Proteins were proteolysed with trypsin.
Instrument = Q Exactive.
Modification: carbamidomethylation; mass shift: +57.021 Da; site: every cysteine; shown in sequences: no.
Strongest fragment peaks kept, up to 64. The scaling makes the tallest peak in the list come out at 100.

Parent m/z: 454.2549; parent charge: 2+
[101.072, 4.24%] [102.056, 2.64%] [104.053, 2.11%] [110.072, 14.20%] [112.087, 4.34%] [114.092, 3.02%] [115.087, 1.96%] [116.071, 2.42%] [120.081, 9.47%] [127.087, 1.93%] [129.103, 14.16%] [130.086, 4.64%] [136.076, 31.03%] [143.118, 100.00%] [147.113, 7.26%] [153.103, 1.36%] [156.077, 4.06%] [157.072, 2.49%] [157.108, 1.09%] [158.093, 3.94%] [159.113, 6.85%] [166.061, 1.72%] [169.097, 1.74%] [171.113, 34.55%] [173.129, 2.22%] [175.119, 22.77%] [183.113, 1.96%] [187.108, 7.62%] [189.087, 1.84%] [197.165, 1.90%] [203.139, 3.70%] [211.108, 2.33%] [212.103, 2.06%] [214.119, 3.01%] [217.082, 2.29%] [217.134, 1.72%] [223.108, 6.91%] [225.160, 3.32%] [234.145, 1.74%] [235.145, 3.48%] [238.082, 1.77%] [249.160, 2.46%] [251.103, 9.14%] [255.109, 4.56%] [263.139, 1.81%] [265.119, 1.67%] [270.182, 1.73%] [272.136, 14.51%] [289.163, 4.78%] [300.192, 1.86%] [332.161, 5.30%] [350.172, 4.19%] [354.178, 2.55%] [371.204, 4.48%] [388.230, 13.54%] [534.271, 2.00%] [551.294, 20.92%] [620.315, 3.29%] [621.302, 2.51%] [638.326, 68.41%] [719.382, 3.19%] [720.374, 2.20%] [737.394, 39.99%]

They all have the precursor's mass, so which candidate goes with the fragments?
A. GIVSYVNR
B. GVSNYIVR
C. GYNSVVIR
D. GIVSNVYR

The answer is A. Matching the b and y ions to the spectrum gives 8 for A, 1 for B, 2 for C and 6 for D.

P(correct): 0.99
Peak labels: immonium R-NH3 = 112.087; immonium Y = 136.076; a2+ = 143.118; b2-H2O+ = 153.103; y1-H2O+ = 157.108; y1-NH3+ = 158.093; int(VS-CO) = 159.113; int(VS-H2O) = 169.097; b2+ = 171.113; y1+ = 175.119; int(VS) = 187.108; int(VN) = 214.119; int(SY-CO) = 223.108; int(YV-CO) = 235.145; int(SY) = 251.103; int(YV) = 263.139; b3+ = 270.182; y2-NH3+ = 272.136; y2+ = 289.163; int(IVS) = 300.192; int(VSY-H2O) = 332.161; int(VSY) = 350.172; y3-NH3+ = 371.204; y3+ = 388.230; y4-NH3+ = 534.271; y4+ = 551.294; y5-H2O+ = 620.315; y5-NH3+ = 621.302; y5+ = 638.326; y6-H2O+ = 719.382; y6-NH3+ = 720.374; y6+ = 737.394